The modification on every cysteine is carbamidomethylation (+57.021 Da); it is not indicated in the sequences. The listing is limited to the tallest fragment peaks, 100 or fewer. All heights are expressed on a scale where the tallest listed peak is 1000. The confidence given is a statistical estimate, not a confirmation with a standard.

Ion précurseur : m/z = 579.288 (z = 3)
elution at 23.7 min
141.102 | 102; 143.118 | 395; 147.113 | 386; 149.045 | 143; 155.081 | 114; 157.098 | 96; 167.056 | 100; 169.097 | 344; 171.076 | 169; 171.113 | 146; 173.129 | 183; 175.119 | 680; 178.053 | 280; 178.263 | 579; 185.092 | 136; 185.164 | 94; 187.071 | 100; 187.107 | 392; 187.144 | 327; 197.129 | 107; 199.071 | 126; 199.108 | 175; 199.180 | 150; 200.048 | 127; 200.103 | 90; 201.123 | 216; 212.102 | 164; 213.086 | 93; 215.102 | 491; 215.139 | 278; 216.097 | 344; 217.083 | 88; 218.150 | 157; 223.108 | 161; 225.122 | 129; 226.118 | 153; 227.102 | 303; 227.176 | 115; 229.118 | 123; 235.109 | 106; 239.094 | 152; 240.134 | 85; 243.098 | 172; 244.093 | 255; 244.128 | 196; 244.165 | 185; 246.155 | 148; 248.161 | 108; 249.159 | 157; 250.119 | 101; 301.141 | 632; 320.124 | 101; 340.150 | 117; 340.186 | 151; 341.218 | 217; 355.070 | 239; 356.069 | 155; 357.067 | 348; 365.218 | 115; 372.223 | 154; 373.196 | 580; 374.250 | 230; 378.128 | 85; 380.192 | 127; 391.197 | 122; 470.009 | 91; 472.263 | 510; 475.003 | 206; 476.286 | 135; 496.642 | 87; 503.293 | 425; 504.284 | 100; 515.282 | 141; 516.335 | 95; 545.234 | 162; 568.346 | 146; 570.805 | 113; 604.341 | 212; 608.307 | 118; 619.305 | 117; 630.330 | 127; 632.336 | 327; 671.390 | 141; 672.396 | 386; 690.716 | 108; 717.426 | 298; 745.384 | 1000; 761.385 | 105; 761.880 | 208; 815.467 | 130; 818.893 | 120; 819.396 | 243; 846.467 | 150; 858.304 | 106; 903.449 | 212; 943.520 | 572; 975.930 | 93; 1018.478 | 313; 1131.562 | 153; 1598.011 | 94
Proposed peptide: VDFDKIDSAP[Oxidation]EEKAR (probable, 90%)
Elemental formula: C74H118N20O28; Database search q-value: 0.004; Order not shown by the fragments: F3-D4, S8-A9
Peak labels:
- y1, 175.119
- y2, 246.155
- y3, 374.250
- y4, 503.293
- y5, 632.336
- y6, 745.384
- y6++, 373.196
- y8, 903.449
- y9, 1018.478
- y10, 1131.562
- y11++, 630.330
- y13++, 761.385
- y14++, 818.893
- b2, 215.102
- a2, 187.107
- internal-DFD, 378.128
- internal-FDK, 391.197
- internal-FDKI, 504.284

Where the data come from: Protease used: trypsin. These are HCD spectra acquired on Orbitrap Fusion Lumos.